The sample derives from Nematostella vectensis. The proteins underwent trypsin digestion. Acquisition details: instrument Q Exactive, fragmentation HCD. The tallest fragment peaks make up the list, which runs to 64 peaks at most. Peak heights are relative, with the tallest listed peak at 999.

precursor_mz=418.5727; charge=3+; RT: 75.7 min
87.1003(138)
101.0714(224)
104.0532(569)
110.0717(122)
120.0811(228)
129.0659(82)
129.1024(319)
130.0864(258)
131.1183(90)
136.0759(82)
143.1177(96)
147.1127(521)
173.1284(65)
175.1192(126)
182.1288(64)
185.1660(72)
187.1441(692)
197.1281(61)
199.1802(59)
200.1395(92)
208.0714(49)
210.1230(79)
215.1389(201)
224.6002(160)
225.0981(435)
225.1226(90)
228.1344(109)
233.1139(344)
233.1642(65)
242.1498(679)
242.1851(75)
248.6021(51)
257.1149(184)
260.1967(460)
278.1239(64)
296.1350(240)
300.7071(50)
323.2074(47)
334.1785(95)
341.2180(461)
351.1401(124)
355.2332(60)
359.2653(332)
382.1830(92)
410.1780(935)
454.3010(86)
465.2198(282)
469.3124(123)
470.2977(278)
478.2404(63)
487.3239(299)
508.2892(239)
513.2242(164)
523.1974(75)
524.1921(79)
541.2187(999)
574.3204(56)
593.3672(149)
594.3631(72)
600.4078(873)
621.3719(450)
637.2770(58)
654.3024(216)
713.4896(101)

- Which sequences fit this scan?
  SHANMLLQVLK
Certainty: confident, 99%

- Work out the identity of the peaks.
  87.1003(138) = unassigned
101.0714(224) = Q immonium
104.0532(569) = M immonium
110.0717(122) = H immonium
120.0811(228) = unassigned
129.0659(82) = unassigned
129.1024(319) = y1-H2O+
130.0864(258) = y1-NH3+
131.1183(90) = unassigned
136.0759(82) = unassigned
143.1177(96) = unassigned
147.1127(521) = y1+
173.1284(65) = unassigned
175.1192(126) = unassigned
182.1288(64) = unassigned
185.1660(72) = unassigned
187.1441(692) = unassigned
197.1281(61) = unassigned
199.1802(59) = unassigned
200.1395(92) = int QV-CO
208.0714(49) = unassigned
210.1230(79) = unassigned
215.1389(201) = unassigned
224.6002(160) = unassigned
225.0981(435) = b2+
225.1226(90) = unassigned
228.1344(109) = int QV
233.1139(344) = unassigned
233.1642(65) = unassigned
242.1498(679) = int LQ
242.1851(75) = y2-H2O+
248.6021(51) = unassigned
257.1149(184) = unassigned
260.1967(460) = y2+
278.1239(64) = b3-H2O+
296.1350(240) = b3+
300.7071(50) = y5++
323.2074(47) = unassigned
334.1785(95) = unassigned
341.2180(461) = int LQV
351.1401(124) = unassigned
355.2332(60) = int LLQ
359.2653(332) = y3+
382.1830(92) = a4+
410.1780(935) = b4+
454.3010(86) = int LLQV
465.2198(282) = unassigned
469.3124(123) = y4-H2O+
470.2977(278) = y4-NH3+
478.2404(63) = unassigned
487.3239(299) = y4+
508.2892(239) = unassigned
513.2242(164) = a5+
523.1974(75) = unassigned
524.1921(79) = b5-NH3+
541.2187(999) = b5+
574.3204(56) = unassigned
593.3672(149) = unassigned
594.3631(72) = unassigned
600.4078(873) = y5+
621.3719(450) = unassigned
637.2770(58) = b6-NH3+
654.3024(216) = b6+
713.4896(101) = y6+

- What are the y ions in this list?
  y1, y2, y3, y4, y5 and y6.

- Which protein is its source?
  tRNA (cytosine(34)-C(5))-methyltransferase (NEMVEDRAFT_v1g20689, A7SAM8), residues 45 to 55.

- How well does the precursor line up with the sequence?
  Against the calculated m/z of 418.5727, the error is +0.1 ppm.